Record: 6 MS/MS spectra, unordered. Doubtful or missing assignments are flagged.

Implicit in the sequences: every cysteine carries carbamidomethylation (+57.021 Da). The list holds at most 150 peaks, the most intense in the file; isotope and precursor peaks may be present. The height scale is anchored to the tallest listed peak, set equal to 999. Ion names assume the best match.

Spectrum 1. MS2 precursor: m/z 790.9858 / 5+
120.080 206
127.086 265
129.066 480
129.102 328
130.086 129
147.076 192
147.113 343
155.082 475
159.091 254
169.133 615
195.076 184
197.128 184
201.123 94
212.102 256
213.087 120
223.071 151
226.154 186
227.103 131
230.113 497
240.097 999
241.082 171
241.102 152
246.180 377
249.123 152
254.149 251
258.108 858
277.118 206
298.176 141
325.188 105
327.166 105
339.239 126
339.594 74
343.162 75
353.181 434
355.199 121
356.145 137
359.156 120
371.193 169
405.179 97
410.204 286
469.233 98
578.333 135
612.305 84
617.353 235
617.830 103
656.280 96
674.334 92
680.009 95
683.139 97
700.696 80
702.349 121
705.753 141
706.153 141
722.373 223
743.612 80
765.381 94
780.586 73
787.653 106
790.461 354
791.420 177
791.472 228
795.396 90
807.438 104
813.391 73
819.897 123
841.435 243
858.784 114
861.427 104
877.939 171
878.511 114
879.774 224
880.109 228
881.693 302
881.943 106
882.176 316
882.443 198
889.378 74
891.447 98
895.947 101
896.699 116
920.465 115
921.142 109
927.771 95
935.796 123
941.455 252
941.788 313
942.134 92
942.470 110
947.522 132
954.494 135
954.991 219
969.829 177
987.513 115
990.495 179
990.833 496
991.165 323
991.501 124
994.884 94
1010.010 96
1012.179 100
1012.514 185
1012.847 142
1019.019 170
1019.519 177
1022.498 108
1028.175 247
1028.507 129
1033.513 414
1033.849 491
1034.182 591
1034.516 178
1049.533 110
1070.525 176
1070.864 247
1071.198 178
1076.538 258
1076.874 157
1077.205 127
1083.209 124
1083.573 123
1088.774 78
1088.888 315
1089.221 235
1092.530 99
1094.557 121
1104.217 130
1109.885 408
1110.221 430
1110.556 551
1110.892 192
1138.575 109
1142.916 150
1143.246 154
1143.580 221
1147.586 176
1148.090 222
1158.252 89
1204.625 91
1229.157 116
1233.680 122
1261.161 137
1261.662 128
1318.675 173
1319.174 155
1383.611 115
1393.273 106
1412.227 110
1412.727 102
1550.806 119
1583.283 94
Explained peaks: 147.113: y1; 246.180: y2; 617.353: y5; 947.522: y8; 1094.557: y9; 612.305: y10 2+; 954.494: y16 2+; 1019.019: y17 2+; 722.373: y18 3+; 1147.586: y19 2+; 765.381: y19 3+; 1261.161: y21 2+; 1318.675: y22 2+; 941.455: y23 3+; 990.495: y24 3+; 1033.513: y25 3+; 1109.885: y27 3+; 1142.916: y28 3+; 258.108: b2; 371.193: b3; 1022.498: b17 2+; 130.086: y1-NH3; 1076.538: y9-H2O; 1010.010: y17-H2O 2+; 1138.575: y19-H2O 2+; 240.097: b2-H2O; 241.082: b2-NH3; 353.181: b3-H2O; 410.204: b4-H2O; 230.113: a2; 355.199: int. GPVT; 405.179: int. QEF; 702.349: int. PVTQEF; 120.080: imm F; 159.091: imm W; 241.102: b2-H2O isotope; 941.788: y23 3+ isotope; 954.991: y16 2+ isotope; 990.833: y24 3+ isotope; 991.165: y24 3+ 2nd isotope; 991.501: y24 3+ 3rd isotope; 1019.519: y17 2+ isotope; 1033.849: y25 3+ isotope; 1034.182: y25 3+ 2nd isotope; 1034.516: y25 3+ 3rd isotope; 1110.221: y27 3+ isotope; 1110.556: y27 3+ 2nd isotope; 1110.892: y27 3+ 3rd isotope; 1143.246: y28 3+ isotope; 1143.580: y28 3+ 2nd isotope; 1148.090: y19 2+ isotope; 1261.662: y21 2+ isotope; 1319.174: y22 2+ isotope
Suggested sequence: EQLGPVTQEFWDNLEKETEGLRQEM(ox)SKDLEEVK 0.90

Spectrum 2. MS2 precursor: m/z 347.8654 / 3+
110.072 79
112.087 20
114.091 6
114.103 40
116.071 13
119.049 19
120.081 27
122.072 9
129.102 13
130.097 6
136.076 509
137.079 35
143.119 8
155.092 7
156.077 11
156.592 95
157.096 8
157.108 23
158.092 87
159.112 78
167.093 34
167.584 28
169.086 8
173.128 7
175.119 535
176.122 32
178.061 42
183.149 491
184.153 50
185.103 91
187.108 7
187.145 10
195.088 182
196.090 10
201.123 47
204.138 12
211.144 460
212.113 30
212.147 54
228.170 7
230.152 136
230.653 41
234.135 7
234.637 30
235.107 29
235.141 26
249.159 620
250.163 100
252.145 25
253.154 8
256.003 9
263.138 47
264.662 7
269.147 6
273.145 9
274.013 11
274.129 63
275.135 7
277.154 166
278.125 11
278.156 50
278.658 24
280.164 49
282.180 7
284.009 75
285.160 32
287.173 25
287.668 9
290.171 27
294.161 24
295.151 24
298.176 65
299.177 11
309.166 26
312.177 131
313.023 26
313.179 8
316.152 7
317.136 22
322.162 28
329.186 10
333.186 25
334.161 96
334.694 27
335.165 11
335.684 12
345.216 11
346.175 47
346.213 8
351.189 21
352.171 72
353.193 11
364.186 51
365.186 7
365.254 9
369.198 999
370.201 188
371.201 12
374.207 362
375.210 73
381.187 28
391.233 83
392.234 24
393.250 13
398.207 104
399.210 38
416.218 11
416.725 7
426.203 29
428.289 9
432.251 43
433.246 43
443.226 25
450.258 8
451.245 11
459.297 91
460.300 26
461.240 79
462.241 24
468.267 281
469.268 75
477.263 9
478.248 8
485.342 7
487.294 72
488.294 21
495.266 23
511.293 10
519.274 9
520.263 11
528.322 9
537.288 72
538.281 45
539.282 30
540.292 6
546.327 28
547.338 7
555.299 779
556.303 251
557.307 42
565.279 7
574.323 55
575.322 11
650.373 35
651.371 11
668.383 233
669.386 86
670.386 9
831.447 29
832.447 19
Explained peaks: 175.119: y1; 312.177: y2; 156.592: y2 2+; 369.198: y3; 185.103: y3 2+; 468.267: y4; 234.637: y4 2+; 555.299: y5; 668.383: y6; 334.694: y6 2+; 831.447: y7; 211.144: b2; 374.207: b3; 487.294: b4; 574.323: b5; 157.108: y1-H2O; 158.092: y1-NH3; 295.151: y2-NH3; 351.189: y3-H2O; 352.171: y3-NH3; 450.258: y4-H2O; 451.245: y4-NH3; 537.288: y5-H2O; 269.147: y5-H2O 2+; 650.373: y6-H2O; 183.149: a2; 346.213: a3; 459.297: a4; 546.327: a5; 129.102: int. VG-CO; 157.096: int. VG; 159.112: int. SV-CO; 167.093: int. GH-CO; 173.128: int. IS-CO; 187.108: int. SV; 195.088: int. GH; 201.123: int. IS; 249.159: int. LY-CO; 277.154: int. LY; 346.175: int. YIS-H2O; 364.186: int. YIS; 381.187: int. SVGH; 110.072: imm H; 112.087: imm R-NH3; 136.076: imm Y; 137.079: imm Y isotope; 176.122: y1 isotope; 184.153: a2 isotope; 196.090: int. GH isotope; 212.147: b2 isotope; 250.163: int. LY-CO isotope; 278.156: int. LY isotope; 313.179: y2 isotope; 365.186: int. YIS isotope; 370.201: y3 isotope; 371.201: y3 2nd isotope; 375.210: b3 isotope; 460.300: a4 isotope; 469.268: y4 isotope; 488.294: b4 isotope; 556.303: y5 isotope; 557.307: y5 2nd isotope; 575.322: b5 isotope; 651.371: y6-H2O isotope; 669.386: y6 isotope; 670.386: y6 2nd isotope; 832.447: y7 isotope
Suggested sequence: PLYISVGHR 0.99

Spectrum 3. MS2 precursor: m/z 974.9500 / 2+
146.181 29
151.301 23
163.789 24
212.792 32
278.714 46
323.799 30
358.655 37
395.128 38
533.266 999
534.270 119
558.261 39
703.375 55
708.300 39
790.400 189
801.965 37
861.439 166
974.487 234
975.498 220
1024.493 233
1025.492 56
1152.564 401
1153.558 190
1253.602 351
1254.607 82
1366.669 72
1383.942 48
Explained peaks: 533.266: y5; 703.375: y7; 790.400: y8; 861.439: y9; 1024.493: y10; 1152.564: y12; 1253.602: y13; 1366.669: y14; 534.270: y5 isotope; 1025.492: y10 isotope; 1153.558: y12 isotope; 1254.607: y13 isotope
Suggested sequence: SSSM(ox)SSLTGAYASGIPSSSR 0.90

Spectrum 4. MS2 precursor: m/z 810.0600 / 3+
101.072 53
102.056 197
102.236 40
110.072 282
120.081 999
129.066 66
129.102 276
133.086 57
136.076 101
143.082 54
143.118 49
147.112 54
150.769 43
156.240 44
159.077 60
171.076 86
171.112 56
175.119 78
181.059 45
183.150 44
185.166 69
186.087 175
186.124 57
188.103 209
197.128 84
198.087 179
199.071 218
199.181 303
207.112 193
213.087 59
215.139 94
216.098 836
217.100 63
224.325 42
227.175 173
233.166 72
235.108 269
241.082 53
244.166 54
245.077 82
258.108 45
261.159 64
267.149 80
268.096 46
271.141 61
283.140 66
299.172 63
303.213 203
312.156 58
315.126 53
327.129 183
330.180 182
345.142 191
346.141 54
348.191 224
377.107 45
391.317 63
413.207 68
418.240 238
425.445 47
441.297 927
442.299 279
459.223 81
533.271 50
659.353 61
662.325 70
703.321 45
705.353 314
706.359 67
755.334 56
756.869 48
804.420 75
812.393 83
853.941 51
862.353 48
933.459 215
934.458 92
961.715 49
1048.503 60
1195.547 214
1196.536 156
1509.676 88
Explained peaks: 147.112: y1; 303.213: y2; 418.240: y3; 533.271: y4; 705.353: y6; 804.420: y7; 933.459: y8; 1048.503: y9; 1195.547: y10; 1509.676: y13; 755.334: y13 2+; 216.098: b2; 345.142: b3; 129.102: y1-H2O; 198.087: b2-H2O; 199.071: b2-NH3; 327.129: b3-H2O; 188.103: a2; 143.118: int. LG-CO; 171.112: int. LG; 186.087: int. GQ; 199.181: int. IL-CO; 207.112: int. SF-CO; 227.175: int. IL; 233.166: int. FI-CO; 235.108: int. SF; 245.077: int. DE; 258.108: int. QE; 261.159: int. FI; 299.172: int. LGQ; 330.180: int. ISF-H2O; 348.191: int. ISF; 101.072: imm Q; 102.056: imm E; 120.081: imm F; 217.100: b2 isotope; 706.359: y6 isotope; 934.458: y8 isotope
Suggested sequence: NTEISFILGQEFDEVTADDRK via the M+1 peak 0.90

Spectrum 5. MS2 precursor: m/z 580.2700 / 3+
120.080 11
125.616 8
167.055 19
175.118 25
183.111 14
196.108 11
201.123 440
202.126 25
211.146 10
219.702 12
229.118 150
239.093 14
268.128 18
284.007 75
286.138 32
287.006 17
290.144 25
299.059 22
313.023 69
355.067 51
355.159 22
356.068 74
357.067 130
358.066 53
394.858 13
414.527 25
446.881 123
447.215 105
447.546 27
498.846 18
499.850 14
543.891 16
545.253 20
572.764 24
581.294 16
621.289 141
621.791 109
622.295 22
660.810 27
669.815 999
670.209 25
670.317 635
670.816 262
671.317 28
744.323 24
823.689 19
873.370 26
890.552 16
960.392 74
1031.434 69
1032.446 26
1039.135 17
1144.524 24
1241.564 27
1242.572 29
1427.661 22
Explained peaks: 175.118: y1; 290.144: y2; 744.323: y6; 873.370: y7; 960.392: y8; 1031.434: y9; 1144.524: y10; 572.764: y10 2+; 1241.564: y11; 621.289: y11 2+; 669.815: y12 2+; 229.118: b2; 286.138: b3; 660.810: y12-H2O 2+; 268.128: b3-H2O; 201.123: a2; 202.126: a2 isotope; 621.791: y11 2+ isotope; 622.295: y11 2+ 2nd isotope; 670.317: y12 2+ isotope; 670.816: y12 2+ 2nd isotope; 671.317: y12 2+ 3rd isotope; 1032.446: y9 isotope; 1242.572: y11 isotope
Suggested sequence: DLGNPPLASESTHEDR via the M+1 peak 0.80; or DLGN(deam)PPLASESTHEDR 0.10
The 1 Da shift has two readings: isotope or deamidation.

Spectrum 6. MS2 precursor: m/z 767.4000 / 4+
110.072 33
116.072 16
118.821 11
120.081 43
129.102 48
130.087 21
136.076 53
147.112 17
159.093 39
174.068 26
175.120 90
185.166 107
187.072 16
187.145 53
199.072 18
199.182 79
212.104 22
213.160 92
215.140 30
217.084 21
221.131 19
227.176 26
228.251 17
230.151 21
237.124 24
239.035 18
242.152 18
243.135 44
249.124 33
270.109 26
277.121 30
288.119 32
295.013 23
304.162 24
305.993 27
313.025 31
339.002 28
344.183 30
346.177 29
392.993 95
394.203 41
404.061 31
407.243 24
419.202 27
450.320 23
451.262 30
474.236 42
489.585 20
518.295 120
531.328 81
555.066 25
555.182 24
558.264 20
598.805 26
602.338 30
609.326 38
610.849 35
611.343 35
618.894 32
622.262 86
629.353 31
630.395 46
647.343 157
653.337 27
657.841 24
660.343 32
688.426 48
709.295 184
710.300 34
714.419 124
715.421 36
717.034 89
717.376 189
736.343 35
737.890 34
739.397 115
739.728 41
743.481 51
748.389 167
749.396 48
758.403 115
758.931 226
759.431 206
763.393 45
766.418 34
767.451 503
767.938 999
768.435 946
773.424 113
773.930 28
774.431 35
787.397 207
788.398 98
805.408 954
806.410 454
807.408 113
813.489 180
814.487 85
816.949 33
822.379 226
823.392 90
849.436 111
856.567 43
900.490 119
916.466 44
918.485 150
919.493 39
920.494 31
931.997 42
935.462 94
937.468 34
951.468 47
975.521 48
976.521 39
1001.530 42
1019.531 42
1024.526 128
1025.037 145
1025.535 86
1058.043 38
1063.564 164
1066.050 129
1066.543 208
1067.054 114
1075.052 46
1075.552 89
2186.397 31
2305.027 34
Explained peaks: 175.120: y1; 304.162: y2; 518.295: y4; 647.343: y5; 748.389: y6; 805.408: y7; 918.485: y8; 1019.531: y9; 714.419: b6; 813.489: b7; 407.243: b7 2+; 773.424: b13 2+; 816.949: b14 2+; 1024.526: b18 2+; 1075.052: b19 2+; 717.034: b19 3+; 787.397: y7-H2O; 394.203: y7-H2O 2+; 900.490: y8-H2O; 1001.530: y9-H2O; 1066.050: b19-H2O 2+; 1066.543: b19-NH3 2+; 185.166: int. IV-CO; 187.072: int. AD; 187.145: int. TI-CO; 199.072: int. DT-H2O; 199.182: int. II-CO; 213.160: int. IV; 215.140: int. TI; 217.084: int. DT; 227.176: int. II; 243.135: int. LE; 270.109: int. ADT-H2O; 288.119: int. ADT; 344.183: int. ETL; 159.093: imm W; 715.421: b6 isotope; 749.396: y6 isotope; 773.930: b13 2+ isotope; 774.431: b13 2+ 2nd isotope; 788.398: y7-H2O isotope; 806.410: y7 isotope; 807.408: y7 2nd isotope; 814.487: b7 isotope; 919.493: y8 isotope; 920.494: y8 2nd isotope; 1067.054: b19-NH3 2+ isotope; 1075.552: b19 2+ isotope
Suggested sequence: TERTIIVSM(ox)WAKISTQADTIGTETLER 0.90

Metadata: The sample is from Homo sapiens. The enzyme used for digestion was trypsin. Fragmentation used: HCD.